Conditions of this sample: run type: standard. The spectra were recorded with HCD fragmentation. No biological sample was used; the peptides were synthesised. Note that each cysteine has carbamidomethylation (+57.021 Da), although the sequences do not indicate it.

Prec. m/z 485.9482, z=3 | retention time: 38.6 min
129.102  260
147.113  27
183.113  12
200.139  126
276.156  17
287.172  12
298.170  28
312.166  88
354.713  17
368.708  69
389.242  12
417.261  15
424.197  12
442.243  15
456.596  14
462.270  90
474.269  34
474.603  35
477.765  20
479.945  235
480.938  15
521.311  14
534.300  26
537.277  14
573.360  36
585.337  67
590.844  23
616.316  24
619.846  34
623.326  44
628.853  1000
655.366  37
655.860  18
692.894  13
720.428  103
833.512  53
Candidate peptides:
* AKSGAAHLFALLEK [secure]
PTMs: none
Elemental formula: C67H110N18O18
Calculated monoisotopic mass: 1454.8245 Da
Mass error: -1.2 ppm
Share of listed intensity explained: 92%
Backbone bonds with an ion: 11 of 13
Observed mass: 1454.823 Da
Residues the ladder does not order: G4-A5, A6-H7
What each peak is:
129.10  y1-H2O
147.11  y1
183.11  b2-NH3
200.14  b2
276.16  y2
287.17  b3
312.17  b7++
368.71  b8++
389.24  y3
417.26  y7++
442.24  b9++
462.27  y13+++
477.77  b10++
479.95  parent-H2O+++
521.31  y9++
534.30  b11++
573.36  y5
585.34  y11++
590.84  b12++
619.85  y12-H2O++
623.33  b7
628.85  y12++
655.37  b13++
692.89  y13++
720.43  y6
833.51  y7